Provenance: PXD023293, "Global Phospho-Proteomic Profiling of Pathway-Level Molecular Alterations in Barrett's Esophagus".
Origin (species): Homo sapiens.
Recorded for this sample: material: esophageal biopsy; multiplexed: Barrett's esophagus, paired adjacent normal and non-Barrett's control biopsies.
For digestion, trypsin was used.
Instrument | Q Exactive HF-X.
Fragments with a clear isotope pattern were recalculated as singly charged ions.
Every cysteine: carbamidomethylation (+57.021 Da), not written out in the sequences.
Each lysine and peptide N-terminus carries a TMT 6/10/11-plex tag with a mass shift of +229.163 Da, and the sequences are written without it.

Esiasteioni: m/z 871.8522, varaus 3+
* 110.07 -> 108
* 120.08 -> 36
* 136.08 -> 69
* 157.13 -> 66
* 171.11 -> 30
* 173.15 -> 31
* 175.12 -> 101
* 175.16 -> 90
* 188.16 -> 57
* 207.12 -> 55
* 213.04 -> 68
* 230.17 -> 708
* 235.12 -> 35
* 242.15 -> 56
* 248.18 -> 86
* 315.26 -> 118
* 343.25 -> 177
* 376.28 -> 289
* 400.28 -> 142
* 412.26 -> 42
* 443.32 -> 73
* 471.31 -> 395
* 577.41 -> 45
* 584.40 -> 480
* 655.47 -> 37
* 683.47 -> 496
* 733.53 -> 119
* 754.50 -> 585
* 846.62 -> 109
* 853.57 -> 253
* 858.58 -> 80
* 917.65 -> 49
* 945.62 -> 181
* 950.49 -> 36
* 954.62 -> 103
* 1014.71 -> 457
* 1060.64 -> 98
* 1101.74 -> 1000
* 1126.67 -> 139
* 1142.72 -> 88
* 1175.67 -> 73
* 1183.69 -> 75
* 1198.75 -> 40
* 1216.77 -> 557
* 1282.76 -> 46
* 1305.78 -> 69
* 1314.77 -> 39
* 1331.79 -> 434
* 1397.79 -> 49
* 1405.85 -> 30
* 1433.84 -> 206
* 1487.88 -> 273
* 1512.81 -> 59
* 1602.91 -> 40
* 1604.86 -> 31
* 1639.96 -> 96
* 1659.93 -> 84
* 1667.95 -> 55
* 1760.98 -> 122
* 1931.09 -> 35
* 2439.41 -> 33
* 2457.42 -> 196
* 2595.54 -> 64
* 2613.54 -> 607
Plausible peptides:
1) LGAIVAVTGDGVN(deam)DSPALKK: 99%
Mods: deamidation on N13; Molecular formula: C108[13C]12H204N25[15N]3O35; Intensity explained: 79%; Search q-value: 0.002; From protein: Potassium-transporting ATPase alpha chain 1 (ATP4A, P20648); Observed mass: 2612.535 Da; Residues whose order the peaks leave open: none
Peaks accounted for:
* 110.07 -> 108 = ?
* 120.08 -> 36 = ?
* 136.08 -> 69 = ?
* 157.13 -> 66 = ?
* 171.11 -> 30 = internal VA
* 173.15 -> 31 = ?
* 175.12 -> 101 = ?
* 175.16 -> 90 = ?
* 188.16 -> 57 = ?
* 207.12 -> 55 = ?
* 213.04 -> 68 = ?
* 230.17 -> 708 = tag ion
* 235.12 -> 35 = ?
* 242.15 -> 56 = internal GAI
* 248.18 -> 86 = ?
* 315.26 -> 118 = a1
* 343.25 -> 177 = b1
* 376.28 -> 289 = y1
* 400.28 -> 142 = b2
* 412.26 -> 42 = ?
* 443.32 -> 73 = a3
* 471.31 -> 395 = b3
* 577.41 -> 45 = ?
* 584.40 -> 480 = b4
* 655.47 -> 37 = a5
* 683.47 -> 496 = b5
* 733.53 -> 119 = y2
* 754.50 -> 585 = b6
* 846.62 -> 109 = y3
* 853.57 -> 253 = b7
* 858.58 -> 80 = ?
* 917.65 -> 49 = y4
* 945.62 -> 181 = ?
* 950.49 -> 36 = ?
* 954.62 -> 103 = b8
* 1014.71 -> 457 = y5
* 1060.64 -> 98 = ?
* 1101.74 -> 1000 = y6
* 1126.67 -> 139 = b10
* 1142.72 -> 88 = ?
* 1175.67 -> 73 = ?
* 1183.69 -> 75 = b11
* 1198.75 -> 40 = y7-H2O
* 1216.77 -> 557 = y7
* 1282.76 -> 46 = b12
* 1305.78 -> 69 = ?
* 1314.77 -> 39 = y8-NH3
* 1331.79 -> 434 = y8
* 1397.79 -> 49 = b13
* 1405.85 -> 30 = ?
* 1433.84 -> 206 = ?
* 1487.88 -> 273 = y10
* 1512.81 -> 59 = b14
* 1602.91 -> 40 = y11
* 1604.86 -> 31 = ?
* 1639.96 -> 96 = ?
* 1659.93 -> 84 = y12
* 1667.95 -> 55 = ?
* 1760.98 -> 122 = y13
* 1931.09 -> 35 = y15
* 2439.41 -> 33 = ?
* 2457.42 -> 196 = ?
* 2595.54 -> 64 = ?
* 2613.54 -> 607 = precursor